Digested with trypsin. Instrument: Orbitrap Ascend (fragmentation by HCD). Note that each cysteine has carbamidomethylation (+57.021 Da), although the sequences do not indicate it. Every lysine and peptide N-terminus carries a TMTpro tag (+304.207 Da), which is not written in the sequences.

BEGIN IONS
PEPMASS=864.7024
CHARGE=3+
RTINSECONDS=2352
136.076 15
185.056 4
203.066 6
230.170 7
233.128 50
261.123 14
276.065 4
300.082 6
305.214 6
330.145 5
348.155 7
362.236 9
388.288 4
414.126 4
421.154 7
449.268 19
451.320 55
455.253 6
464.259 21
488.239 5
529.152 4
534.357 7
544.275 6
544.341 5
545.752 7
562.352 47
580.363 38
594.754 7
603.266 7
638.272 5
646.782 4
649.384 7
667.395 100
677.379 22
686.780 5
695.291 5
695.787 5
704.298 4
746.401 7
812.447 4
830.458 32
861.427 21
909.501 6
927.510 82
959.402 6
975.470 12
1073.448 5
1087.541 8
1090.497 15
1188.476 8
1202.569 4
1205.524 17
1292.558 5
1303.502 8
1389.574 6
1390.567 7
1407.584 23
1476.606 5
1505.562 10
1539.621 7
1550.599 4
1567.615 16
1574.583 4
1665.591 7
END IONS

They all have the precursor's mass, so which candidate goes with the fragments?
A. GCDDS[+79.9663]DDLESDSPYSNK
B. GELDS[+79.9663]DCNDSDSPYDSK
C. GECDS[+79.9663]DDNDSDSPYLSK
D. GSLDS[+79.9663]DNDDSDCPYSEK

The answer is D.

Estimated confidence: 99%
Peak annotations:
| m/z | ion |
|---|---|
| 451.32 | y1 |
| 580.36 | y2 |
| 667.40 | y3 |
| 830.46 | y4 |
| 927.51 | y5 |
| 464.26 | y5^2 |
| 1087.54 | y6 |
| 544.28 | y6^2 |
| 1202.57 | y7 |
| 362.24 | b1 |
| 449.27 | b2 |
| 562.35 | b3 |
| 677.38 | b4 |
| 959.40 | b6 |
| 1073.45 | b7 |
| 1188.48 | b8 |
| 1303.50 | b9 |
| 1505.56 | b11 |
| 1665.59 | b12 |
| 649.38 | y3-18 |
| 812.45 | y4-18 |
| 909.50 | y5-18 |
| 455.25 | y5-18^2 |
| 544.34 | b3-18 |
| 746.40 | b5-98 |
| 861.43 | b6-98 |
| 975.47 | b7-98 |
| 1090.50 | b8-98 |
| 1205.52 | b9-98 |
| 1292.56 | b10-98 |
| 1407.58 | b11-98 |
| 1567.62 | b12-98 |
| 534.36 | a3 |
| 185.06 | internal DS-18 |
| 203.07 | internal DS |
| 233.13 | internal PY-28 |
| 261.12 | internal PY |
| 276.07 | internal DC |
| 330.15 | internal PYS-18 |
| 348.16 | internal PYS |
| 421.15 | internal CPY |
| 136.08 | Imm-Y |
| 305.21 | intact tag |